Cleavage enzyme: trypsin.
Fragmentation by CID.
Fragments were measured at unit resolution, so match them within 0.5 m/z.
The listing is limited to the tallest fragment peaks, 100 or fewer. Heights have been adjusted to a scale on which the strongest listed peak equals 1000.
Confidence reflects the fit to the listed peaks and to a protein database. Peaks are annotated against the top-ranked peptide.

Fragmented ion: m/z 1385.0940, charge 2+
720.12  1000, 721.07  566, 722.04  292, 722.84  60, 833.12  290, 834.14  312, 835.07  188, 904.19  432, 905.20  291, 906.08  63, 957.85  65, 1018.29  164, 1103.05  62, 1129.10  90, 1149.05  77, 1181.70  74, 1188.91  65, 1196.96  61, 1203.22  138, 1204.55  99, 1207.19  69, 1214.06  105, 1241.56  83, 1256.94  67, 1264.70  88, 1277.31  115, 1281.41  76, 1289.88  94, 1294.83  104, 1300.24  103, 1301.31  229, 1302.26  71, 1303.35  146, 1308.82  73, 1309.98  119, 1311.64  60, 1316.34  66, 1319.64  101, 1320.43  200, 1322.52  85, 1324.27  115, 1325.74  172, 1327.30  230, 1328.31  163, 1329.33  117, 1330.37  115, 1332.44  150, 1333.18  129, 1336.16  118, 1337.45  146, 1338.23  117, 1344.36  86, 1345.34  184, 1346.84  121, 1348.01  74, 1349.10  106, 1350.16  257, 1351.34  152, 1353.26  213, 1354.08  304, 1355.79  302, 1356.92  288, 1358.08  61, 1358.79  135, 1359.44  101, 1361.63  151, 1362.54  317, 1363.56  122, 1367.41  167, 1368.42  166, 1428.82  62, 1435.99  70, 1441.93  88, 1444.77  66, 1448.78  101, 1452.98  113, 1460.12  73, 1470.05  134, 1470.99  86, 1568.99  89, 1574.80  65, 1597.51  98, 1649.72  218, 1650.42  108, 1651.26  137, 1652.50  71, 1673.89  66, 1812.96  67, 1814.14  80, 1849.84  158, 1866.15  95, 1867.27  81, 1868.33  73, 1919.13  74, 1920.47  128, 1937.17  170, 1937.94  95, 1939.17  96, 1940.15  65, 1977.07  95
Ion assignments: y6 = 720.12; y7 +L = 833.12; y8 +A = 904.19; y10 +WL = 1203.22; y14 = 1649.72; b10 = 1207.19; y6 isotope = 721.07; y8 isotope = 905.20
Call: DQSSFNDYYSDM[Oxidation]PWLALPFGDER
Match probability: 0.99
Mods: oxidation on M12 | Formula: C124H169N29O42S | Mass error: +1.2 ppm | Matched intensity: 21% | Cleavages seen: 6 of 22 | Measured neutral mass: 2768.173 Da | Residues whose order the peaks leave open: D1-Y9, D11-P13, W14-L15, P18-R23